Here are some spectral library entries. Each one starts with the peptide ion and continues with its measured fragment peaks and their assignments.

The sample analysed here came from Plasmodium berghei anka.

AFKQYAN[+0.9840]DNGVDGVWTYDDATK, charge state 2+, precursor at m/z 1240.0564
120.081[0.070](Imm-F)  129.102[1.000](y1-H2O)  130.086[0.060](y1-NH3)  136.076[0.058](Imm-Y)  147.113[0.133](y1)  159.092[0.072](Imm-W)  191.118[0.120](a2)  219.113[0.072](b2)  222.124[0.108]  230.150[0.061](y2-H2O)
240.134[0.051]  248.161[0.252](y2)  257.161[0.095](internal-KQ)  264.134[0.060](internal-QY-CO)  276.171[0.150](internal-FK)  292.129[0.144](internal-QY)  319.198[0.269](y3)  347.208[0.161](b3)  363.167[0.102](internal-QYA)  364.235[0.089]
420.225[0.093](internal-KQY)  434.225[0.373](y4)  457.256[0.289](b4-H2O)  458.237[0.104](b4-NH3)  475.266[0.596](b4)  491.261[0.154](internal-KQYA)  510.268[0.055]  549.251[0.420](y5)  566.215[0.065]  610.336[0.080](a5)
621.303[0.135](b5-NH3)  638.329[0.324](b5)  681.250[0.076]  692.337[0.119](b6-NH3)  694.303[0.050](y6-H2O)  709.367[0.285](b6)  712.314[0.471](y6)  795.352[0.068](y7-H2O)  813.363[0.702](y7)  824.394[0.139](b7)
882.898[0.062]  883.396[0.092]  938.437[0.080]  939.427[0.107](b8)  981.434[0.115](y8-H2O)  999.442[0.901](y8)  1053.463[0.117](b9)  1098.510[0.091](y9)  1131.002[0.130](y20^2)  1155.532[0.775](y10)
1209.552[0.058](b11)  1231.548[0.084](precursor-NH3^2)  1270.559[0.347](y11)  1324.582[0.160](b12)  1369.620[0.050](y12)  1426.649[0.321](y13)  1480.670[0.107](b14)  1523.659[0.057](y14-NH3)  1540.691[0.179](y14)  1541.681[0.227](y14 M+1)
1655.718[0.163](y15)  1753.725[0.050](y16-NH3)  1770.745[0.292](y16)  1841.782[0.189](y17)
Match probability: 0.90
Other candidates: AFKQYANDN[+0.9840]GVDGVWTYDDATK - 0.10

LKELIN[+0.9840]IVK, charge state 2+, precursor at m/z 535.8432
129.102[0.028](y1-H2O)  131.070[0.012]  133.086[0.290]  147.113[0.041](y1)  177.112[0.086]  199.181[0.233](internal-LI-CO)  221.139[0.013]  227.176[0.203](internal-LI)  228.170[0.012](y2-H2O)  246.181[0.237](y2)
283.175[0.020]  327.202[0.018]  328.187[0.033](internal-N[+0.9840]IV)  340.260[0.016]  342.203[0.041](internal-LIN[+0.9840])  343.200[0.010](internal-LIN[+0.9840] M+1)  350.734[0.109](y6^2)  361.208[0.089]  371.228[0.140](b3)  413.276[0.017]
433.218[0.014]  441.271[0.084](internal-IN[+0.9840]IV)  455.287[0.137](internal-LIN[+0.9840]I)  474.292[0.414](y4)  476.224[0.016]  526.359[0.031]  554.355[0.041]  587.377[0.231](y5)  700.461[1.000](y6)
Match probability: 0.90

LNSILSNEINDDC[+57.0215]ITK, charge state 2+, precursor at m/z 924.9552
129.102[0.115](y1-H2O)  130.086[0.034](y1-NH3)  136.075[0.033]  147.113[0.077](y1)  173.128[0.097](internal-SI-CO)  183.113[0.060](internal-SI-H2O)  200.139[0.032](a2)  201.124[0.083](internal-SI)  202.082[0.093](internal-NS)  211.108[0.064](b2-NH3)
227.175[0.042](internal-IL)  228.134[0.349](b2)  248.161[0.158](y2)  270.145[0.048]  280.129[0.030]  287.171[0.039](a3)  296.197[0.062](internal-SIL-H2O)  297.156[0.709](b3-H2O)  298.139[0.056](b3-NH3)  314.207[0.055](internal-SIL)
315.166[0.731](b3)  331.125[0.044](internal-SNE)  361.245[0.048](y3)  365.218[0.077]  382.245[0.128]  383.228[0.131]  392.229[0.090]  400.255[0.107](a4)  410.240[0.301](b4-H2O)  411.223[0.044](b4-NH3)
428.250[0.179](b4)  444.209[0.073](internal-LSNE)  496.312[0.040]  505.135[0.037](internal-NDDC[+57.0215])  513.339[0.045]  521.275[0.227](y4)  523.323[0.037](b5-H2O)  529.299[0.033]  636.302[0.203](y5)  751.329[0.156](y6)
818.409[0.128]  848.343[0.037](y7-NH3)  854.430[0.029](b8-NH3)  865.373[0.499](y7)  871.454[0.038](b8)  916.465[0.048]  918.417[0.078]  978.456[0.422](y8)  1089.489[0.061](y9-H2O)  1107.500[0.234](y9)
1119.551[0.029]  1204.514[0.037](y10-NH3)  1220.599[0.033]  1221.542[0.353](y10)  1290.562[0.066](y11-H2O)  1291.550[0.116](y11-NH3)  1308.574[1.000](y11)  1321.654[0.039]  1403.644[0.059](y12-H2O)  1404.635[0.112](y12-NH3)
1421.658[0.659](y12)  1507.712[0.081]  1534.740[0.058](y13)  1621.776[0.074](y14)
Match probability: 0.99